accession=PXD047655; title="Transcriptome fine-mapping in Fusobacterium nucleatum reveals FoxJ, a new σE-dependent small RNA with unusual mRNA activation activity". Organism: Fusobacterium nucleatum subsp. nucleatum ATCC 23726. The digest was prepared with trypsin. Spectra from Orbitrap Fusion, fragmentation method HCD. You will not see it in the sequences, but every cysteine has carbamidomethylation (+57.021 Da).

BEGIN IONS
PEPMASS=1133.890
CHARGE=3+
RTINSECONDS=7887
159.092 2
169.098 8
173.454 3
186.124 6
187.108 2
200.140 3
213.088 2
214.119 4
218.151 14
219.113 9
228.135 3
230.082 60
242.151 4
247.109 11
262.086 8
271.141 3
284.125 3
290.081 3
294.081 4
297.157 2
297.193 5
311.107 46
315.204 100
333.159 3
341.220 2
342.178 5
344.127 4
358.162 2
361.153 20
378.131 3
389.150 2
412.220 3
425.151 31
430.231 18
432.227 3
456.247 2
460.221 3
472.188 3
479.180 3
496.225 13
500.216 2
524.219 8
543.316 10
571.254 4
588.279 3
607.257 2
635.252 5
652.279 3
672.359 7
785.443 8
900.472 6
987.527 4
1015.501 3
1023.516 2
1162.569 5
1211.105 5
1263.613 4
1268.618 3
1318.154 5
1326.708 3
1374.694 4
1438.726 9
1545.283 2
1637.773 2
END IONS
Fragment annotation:
ion	m/z
y2	218.151
y3	315.204
y4	430.231
y5	543.316
y6	672.359
y7	785.443
y8	900.472
y9	1015.501
y10	1162.569
y11	1263.613
y17²⁺	1023.516
y20²⁺	1211.105
y21²⁺	1268.618
y22²⁺	1318.154
y23²⁺	1374.694
y25²⁺	1438.726
y27²⁺	1545.283
b2	311.107
b3	425.151
b4	524.219
b6	652.279
y2-H2O	200.140
y3-H2O	297.193
y4-H2O	412.220
b2-CH4SO	247.109
b3-CH4SO	361.153
b4-CH4SO	460.221
b6-CH4SO	588.279
b6-NH3	635.252
a4	496.225
internal PA	169.098
internal NV-CO	186.124
internal DP	213.088
internal NV	214.119
internal VGA	228.135
internal GAI	242.151
internal M(ox)N	262.086
internal NVG	271.141
internal DPA	284.125
internal VGAI	341.220
internal NVGA	342.178
internal DIE	358.162
internal FDD	378.131
internal TFDD	479.180
imm W	159.092
Match: YM(ox)NVGAIVDVFERPIETWTFDDIEIDPAK, probability 99%
Mods: oxidation on M2
Theoretical neutral mass: 3398.6381 Da
Matched intensity: 78%
Bond coverage: 18 of 28
Organism: Fusobacterium nucleatum
Precursor neutral mass: 3398.648 Da